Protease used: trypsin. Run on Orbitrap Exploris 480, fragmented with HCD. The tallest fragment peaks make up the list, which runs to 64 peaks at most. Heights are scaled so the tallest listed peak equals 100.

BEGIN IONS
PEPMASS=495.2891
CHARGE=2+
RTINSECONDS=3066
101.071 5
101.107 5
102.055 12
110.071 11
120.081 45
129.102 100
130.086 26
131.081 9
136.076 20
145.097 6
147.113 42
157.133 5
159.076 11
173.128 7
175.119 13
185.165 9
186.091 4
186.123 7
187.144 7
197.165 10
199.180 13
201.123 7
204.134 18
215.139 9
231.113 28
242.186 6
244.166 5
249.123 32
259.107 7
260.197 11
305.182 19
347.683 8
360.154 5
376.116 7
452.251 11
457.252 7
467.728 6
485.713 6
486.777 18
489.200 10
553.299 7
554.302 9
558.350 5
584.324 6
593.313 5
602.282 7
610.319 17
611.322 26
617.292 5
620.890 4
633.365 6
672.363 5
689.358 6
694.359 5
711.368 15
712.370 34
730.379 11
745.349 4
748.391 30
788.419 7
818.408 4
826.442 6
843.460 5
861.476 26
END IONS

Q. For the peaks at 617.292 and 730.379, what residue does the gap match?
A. gap=113.087; residue=leucine or isoleucine (L/I); residue mass=113.084

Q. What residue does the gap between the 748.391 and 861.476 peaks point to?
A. The gap comes to 113.085. The residue that fits is leucine or isoleucine (L/I), residue mass 113.084.

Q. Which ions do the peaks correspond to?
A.
| m/z | ion |
|---|---|
| 101.11 | a1 |
| 102.06 | Imm-E |
| 129.10 | y1-H2O |
| 130.09 | y1-NH3 |
| 147.11 | y1 |
| 242.19 | b2 |
| 260.20 | y2 |
| 376.12 | int DEM |
| 486.78 | parent-NH3 2+ |
| 489.20 | int IDEM |
| 617.29 | b5 |
| 633.37 | y5 |
| 712.37 | b6-H2O |
| 730.38 | b6 |
| 748.39 | y6 |
| 826.44 | b7-NH3 |
| 843.46 | b7 |
| 861.48 | y7 |

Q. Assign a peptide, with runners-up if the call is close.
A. KIDEMLLK (98%)
Another precursor seems to contribute: EFTGTFTGK (2+, m/z 494.24): y2 204.13, y3 305.18, y4 452.25, y5 553.30, y6 610.32, y7 711.37